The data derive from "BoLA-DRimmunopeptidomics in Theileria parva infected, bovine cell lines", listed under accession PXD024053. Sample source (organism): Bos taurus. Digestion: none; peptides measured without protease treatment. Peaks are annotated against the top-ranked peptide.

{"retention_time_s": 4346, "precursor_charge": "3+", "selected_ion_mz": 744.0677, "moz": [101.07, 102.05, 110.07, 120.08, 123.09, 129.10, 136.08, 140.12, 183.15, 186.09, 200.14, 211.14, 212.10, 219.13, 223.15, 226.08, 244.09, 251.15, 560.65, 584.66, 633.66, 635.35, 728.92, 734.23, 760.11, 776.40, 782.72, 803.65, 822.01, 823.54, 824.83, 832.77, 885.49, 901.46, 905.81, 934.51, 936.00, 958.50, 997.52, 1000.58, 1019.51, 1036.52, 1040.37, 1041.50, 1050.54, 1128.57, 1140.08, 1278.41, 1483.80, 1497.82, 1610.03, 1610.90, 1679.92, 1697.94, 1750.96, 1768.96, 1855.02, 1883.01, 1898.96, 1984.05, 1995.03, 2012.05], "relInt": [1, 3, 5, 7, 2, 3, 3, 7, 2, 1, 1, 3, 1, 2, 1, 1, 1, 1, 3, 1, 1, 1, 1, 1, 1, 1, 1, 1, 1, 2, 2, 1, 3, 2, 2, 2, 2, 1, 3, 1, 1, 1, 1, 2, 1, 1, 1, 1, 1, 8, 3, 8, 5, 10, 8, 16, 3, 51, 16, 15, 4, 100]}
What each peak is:
219.13	y2
211.14	b2
635.35	b11^2+
1497.82	b13
1610.90	b14
1697.94	b15
1768.96	b16
1883.01	b17
2012.05	b18
1050.54	y19-NH3^2+
1679.92	b15-H2O
1750.96	b16-H2O
1995.03	b18-NH3
997.52	b18-H2O^2+
183.15	a2
1855.02	a17
1984.05	a18
186.09	AN internal
223.15	HL-CO internal
226.08	NE-H2O internal
244.09	NE internal
251.15	HL internal
102.05	imm E
110.07	imm H
120.08	imm F
136.08	imm Y
Proposed peptides:
1. LPLGFYTALRHLDLSANEIS [highly likely]
Share of listed intensity explained: 78%
Cleavages seen: 8 of 19
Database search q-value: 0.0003
Protein's organism: Bos taurus